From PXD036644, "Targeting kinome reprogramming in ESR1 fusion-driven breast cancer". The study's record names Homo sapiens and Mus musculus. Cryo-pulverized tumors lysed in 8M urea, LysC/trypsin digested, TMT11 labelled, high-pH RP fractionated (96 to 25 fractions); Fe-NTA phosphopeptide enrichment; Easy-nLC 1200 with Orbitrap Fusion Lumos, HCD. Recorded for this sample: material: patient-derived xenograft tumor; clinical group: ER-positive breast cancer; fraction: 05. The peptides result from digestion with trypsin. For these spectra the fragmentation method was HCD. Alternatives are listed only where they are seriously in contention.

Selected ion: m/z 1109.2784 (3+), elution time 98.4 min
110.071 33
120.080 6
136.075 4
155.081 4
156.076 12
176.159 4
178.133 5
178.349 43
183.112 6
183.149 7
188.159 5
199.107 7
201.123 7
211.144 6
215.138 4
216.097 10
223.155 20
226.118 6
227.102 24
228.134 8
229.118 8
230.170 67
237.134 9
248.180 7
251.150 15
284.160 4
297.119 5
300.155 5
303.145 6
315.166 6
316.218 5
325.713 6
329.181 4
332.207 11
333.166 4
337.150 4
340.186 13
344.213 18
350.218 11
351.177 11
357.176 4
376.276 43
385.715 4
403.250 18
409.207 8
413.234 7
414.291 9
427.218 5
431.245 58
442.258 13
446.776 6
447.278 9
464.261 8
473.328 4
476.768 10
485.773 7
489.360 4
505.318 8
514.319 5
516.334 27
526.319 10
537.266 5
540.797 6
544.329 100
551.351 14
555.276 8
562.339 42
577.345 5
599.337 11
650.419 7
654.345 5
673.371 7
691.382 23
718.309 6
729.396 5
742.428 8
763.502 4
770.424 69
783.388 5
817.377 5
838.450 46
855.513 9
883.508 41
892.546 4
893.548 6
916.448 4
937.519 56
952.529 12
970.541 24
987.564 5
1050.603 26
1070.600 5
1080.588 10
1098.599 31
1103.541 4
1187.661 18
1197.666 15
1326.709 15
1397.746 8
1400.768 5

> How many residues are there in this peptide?
26 residues in total.

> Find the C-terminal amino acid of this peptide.
Lysine (K)

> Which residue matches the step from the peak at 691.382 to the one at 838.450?
Spacing 147.068 -> phenylalanine (F), residue mass 147.068.

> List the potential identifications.
[TMT6plex]-NSLPELSQVEANSTLLNVHIVFEGEK[TMT6plex] - 90%

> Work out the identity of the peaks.
110.071 is imm(H) | 120.080 is imm(F) | 183.112 is int(SL-H2O) | 183.149 is int(LP-CO) | 199.107 is int(PE-CO) | 201.123 is int(SL) | 211.144 is int(LP) | 215.138 is int(TL) | 216.097 is int(SQ) | 223.155 is int(HI-CO) | 227.102 is int(PE) | 228.134 is int(QV) | 229.118 is int(VE) | 230.170 is intact tag | 237.134 is int(VH) | 251.150 is int(HI) | 300.155 is int(VEA) | 315.166 is int(SQV) | 316.218 is a1 | 329.181 is int(LSQ) | 340.186 is int(LPE) | 344.213 is b1 | 350.218 is int(VHI) | 351.177 is int(NVH) | 357.176 is int(QVE) | 376.276 is y1 | 403.250 is a2 | 413.234 is b2-H2O | 427.218 is int(SLPE) | 431.245 is b2 | 464.261 is int(LNVH) | 505.318 is y2 | 516.334 is a3 | 526.319 is b3-H2O | 544.329 is b3 | 555.276 is int(PELSQ) | 562.339 is y3 | 654.345 is int(PELSQV) | 673.371 is y4-H2O | 691.382 is y4 | 742.428 is a5 | 770.424 is b5 | 838.450 is y5 | 855.513 is a6 | 883.508 is b6 | 937.519 is y6 | 952.529 is b7-H2O | 970.541 is b7 | 1050.603 is y7 | 1070.600 is a8 | 1080.588 is b8-H2O | 1098.599 is b8 | 1187.661 is y8 | 1197.666 is b9 | 1326.709 is b10 | 1397.746 is b11 | 1400.768 is y10

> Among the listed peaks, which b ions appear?
b1, b2, b3, b5, b6, b7, b8, b9, b10 and b11.

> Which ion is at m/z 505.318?
m/z: 505.318 | Ion: y2 | Description: the last 2 residues (EK), charge 1+

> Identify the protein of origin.
Cysteine and histidine-rich domain-containing protein 1 (Chordc1, Q9D1P4, Mus musculus), residues 249 to 274.

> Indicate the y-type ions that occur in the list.
y1, y2, y3, y4, y5, y6, y7, y8 and y10.